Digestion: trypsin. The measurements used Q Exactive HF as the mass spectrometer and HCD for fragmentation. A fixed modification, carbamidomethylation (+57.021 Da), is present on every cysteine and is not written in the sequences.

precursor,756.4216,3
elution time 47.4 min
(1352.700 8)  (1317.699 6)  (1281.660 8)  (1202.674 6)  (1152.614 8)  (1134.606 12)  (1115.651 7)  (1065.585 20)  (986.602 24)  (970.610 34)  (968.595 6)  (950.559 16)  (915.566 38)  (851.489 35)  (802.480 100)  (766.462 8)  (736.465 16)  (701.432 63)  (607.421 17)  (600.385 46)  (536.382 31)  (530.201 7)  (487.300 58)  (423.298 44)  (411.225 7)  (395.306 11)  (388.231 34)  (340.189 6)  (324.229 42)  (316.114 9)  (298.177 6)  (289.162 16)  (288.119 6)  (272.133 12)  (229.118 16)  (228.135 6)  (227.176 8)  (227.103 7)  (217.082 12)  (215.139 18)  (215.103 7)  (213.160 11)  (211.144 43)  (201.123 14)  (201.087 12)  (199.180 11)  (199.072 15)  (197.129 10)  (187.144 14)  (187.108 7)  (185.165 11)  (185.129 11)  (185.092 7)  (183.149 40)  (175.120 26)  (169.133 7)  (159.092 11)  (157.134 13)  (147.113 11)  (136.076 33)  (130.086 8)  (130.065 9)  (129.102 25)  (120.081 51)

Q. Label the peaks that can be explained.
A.
175.120  y1 +R
289.162  y2 +N
388.231  y3 +V
487.300  y4 +V
600.385  y5 +L
701.432  y6 +T
802.480  y7 +T
915.566  y8 +L
986.602  y9 +A
1115.651  y10 +E
1202.674  y11 +S
1317.699  y12 +D
211.144  b2 +PL
324.229  b3 +L
423.298  b4 +V
536.382  b5 +I
607.421  b6 +A
736.465  b7 +E
851.489  b8 +D
950.559  b9 +V
1065.585  b10 +D
1152.614  b11 +S
1281.660  b12 +E
1352.700  b13 +A
272.133  y2-NH3
968.595  y9-H2O
1134.606  b11-H2O
183.149  a2
395.306  a4
157.134  int(IA-CO)
185.129  int(IA)
185.165  int(LV-CO)
187.108  int(DV-CO)
187.144  int(LT-CO)
197.129  int(LT-H2O)
199.072  int(SE-H2O)
199.180  int(LL-CO)
201.087  int(AE)
213.160  int(LV)
215.103  int(DV)
215.139  int(LT)
217.082  int(SE)
227.176  int(LL)
288.119  int(SEA)
316.114  int(AED)

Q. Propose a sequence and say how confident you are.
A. PLLVIAEDVDSEALTTLVVNR, 99%

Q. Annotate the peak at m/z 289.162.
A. The peak at m/z 289.162 comes from y2, that is, the last 2 residues (NR), charge 1+.

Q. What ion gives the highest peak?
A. The ion observed at m/z 802.480 is y7. It represents the last 7 residues (TTLVVNR), charge 1+.